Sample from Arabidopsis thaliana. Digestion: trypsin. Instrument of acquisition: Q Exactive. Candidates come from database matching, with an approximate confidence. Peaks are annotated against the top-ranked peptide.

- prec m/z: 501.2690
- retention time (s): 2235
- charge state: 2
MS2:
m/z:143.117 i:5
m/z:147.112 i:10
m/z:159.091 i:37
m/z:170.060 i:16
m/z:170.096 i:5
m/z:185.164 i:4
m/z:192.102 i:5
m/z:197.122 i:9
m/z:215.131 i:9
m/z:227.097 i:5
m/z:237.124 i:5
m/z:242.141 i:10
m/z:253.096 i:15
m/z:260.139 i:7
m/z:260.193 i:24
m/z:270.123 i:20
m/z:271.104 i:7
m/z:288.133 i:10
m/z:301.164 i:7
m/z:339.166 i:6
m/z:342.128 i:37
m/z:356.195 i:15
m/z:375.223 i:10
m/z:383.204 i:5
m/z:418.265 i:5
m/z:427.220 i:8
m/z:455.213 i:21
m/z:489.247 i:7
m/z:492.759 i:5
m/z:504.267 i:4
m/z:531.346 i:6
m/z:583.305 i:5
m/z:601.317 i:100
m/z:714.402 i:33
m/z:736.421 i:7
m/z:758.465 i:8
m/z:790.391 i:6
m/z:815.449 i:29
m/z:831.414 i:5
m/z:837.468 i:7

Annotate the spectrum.
147.112 y1, 159.091 imm. W, 260.139 a2, 260.193 y2, 270.123 b2-H2O, 288.133 b2, 301.164 y5++, 342.128 int. PED, 375.223 y3, 383.204 b3-H2O, 455.213 int. IPED, 492.759 parent-NH3++, 504.267 y4, 583.305 y5-H2O, 601.317 y5, 714.402 y6, 815.449 y7

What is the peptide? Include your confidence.
WTIPEDLK (firm)

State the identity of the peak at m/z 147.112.
You are looking at y1 at m/z 147.112, which corresponds to the last residue (K), charge 1+.

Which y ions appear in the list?
y1, y2, y3, y4, y5, y6 and y7.

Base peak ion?
The annotation at m/z 601.317 is y5, which stands for the last 5 residues (PEDLK), charge 1+.